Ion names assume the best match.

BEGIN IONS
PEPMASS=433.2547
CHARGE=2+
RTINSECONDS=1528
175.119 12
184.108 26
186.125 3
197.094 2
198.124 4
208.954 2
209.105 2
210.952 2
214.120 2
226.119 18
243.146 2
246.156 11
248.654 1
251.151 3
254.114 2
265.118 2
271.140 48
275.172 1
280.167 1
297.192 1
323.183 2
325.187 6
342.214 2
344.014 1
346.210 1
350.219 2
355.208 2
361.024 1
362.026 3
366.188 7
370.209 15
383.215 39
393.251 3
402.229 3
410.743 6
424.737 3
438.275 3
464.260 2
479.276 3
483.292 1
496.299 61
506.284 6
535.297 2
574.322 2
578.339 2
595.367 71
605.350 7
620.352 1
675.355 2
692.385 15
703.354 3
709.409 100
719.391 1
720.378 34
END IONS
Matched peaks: 175.119 -> y1; 186.125 -> internal NV-CO; 209.105 -> internal HA; 214.120 -> internal NV; 243.146 -> a2; 246.156 -> y2; 248.654 -> y4++; 251.151 -> internal IH; 254.114 -> b2-NH3; 271.140 -> b2; 342.214 -> a3; 350.219 -> internal VIH; 355.208 -> y6++; 366.188 -> y3-NH3; 370.209 -> b3; 383.215 -> y3; 424.737 -> prec-NH3++; 464.260 -> internal NVIH; 479.276 -> y4-NH3; 483.292 -> b4; 496.299 -> y4; 578.339 -> y5-NH3; 595.367 -> y5; 620.352 -> b5; 692.385 -> y6-NH3; 709.409 -> y6
Rank 1: (cam)-VNVIHAR (0.80)
Precursor neutral mass: 864.495 Da

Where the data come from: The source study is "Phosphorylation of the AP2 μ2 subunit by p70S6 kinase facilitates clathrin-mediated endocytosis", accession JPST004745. This sample is of Rattus rattus origin. The study asks whether p70S6 kinase phosphorylates the μ2 subunit (Ap2m1) of the endocytic adaptor complex AP2. The sample was digested using trypsin. Tandem mass spectra were obtained on LTQ Orbitrap Elite by means of HCD fragmentation.